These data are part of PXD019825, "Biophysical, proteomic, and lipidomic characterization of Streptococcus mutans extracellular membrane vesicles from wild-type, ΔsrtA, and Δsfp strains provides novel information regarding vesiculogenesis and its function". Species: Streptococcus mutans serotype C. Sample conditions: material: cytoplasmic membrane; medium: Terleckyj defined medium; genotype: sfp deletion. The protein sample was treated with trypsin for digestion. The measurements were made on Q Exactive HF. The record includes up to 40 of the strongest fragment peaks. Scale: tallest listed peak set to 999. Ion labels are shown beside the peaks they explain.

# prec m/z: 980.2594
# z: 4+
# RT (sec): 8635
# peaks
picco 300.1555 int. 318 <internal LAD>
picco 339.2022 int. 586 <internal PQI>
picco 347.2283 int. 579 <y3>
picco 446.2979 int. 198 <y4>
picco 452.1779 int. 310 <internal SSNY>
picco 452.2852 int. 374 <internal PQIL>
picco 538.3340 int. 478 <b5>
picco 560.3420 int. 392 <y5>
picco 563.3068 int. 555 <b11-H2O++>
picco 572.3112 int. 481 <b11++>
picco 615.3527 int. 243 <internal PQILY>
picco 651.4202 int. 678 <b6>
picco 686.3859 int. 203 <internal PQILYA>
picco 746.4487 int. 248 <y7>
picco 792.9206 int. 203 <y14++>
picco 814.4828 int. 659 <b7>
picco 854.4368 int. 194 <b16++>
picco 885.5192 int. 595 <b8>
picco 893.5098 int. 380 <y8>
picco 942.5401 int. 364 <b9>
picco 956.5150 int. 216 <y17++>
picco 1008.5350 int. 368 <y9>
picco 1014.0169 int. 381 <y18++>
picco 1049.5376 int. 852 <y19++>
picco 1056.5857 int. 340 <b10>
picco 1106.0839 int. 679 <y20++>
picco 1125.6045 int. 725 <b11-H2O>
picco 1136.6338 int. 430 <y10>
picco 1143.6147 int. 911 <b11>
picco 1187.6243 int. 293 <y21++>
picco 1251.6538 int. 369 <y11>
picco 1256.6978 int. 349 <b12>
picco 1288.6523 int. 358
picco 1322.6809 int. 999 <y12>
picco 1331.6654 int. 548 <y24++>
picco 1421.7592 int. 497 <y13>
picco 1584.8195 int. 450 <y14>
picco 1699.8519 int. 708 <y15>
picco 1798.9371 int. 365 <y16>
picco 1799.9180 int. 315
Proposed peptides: {"KAPQILYAGNSISSNYLADLVDYVADKDFSVNVISK": "99%"}
PTMs: none
Molecular formula: C177H277N43O57
Calculated mass: 3917.0098 Da
Precursor error: -0.3 ppm
Intensity explained: 96%
Protein: Glucose-6-phosphate isomerase (pgi, Q9X670)
Species: Streptococcus mutans
Order not fixed by the main ion series: K1-I5, S13-N15, S30-V31, I34-K36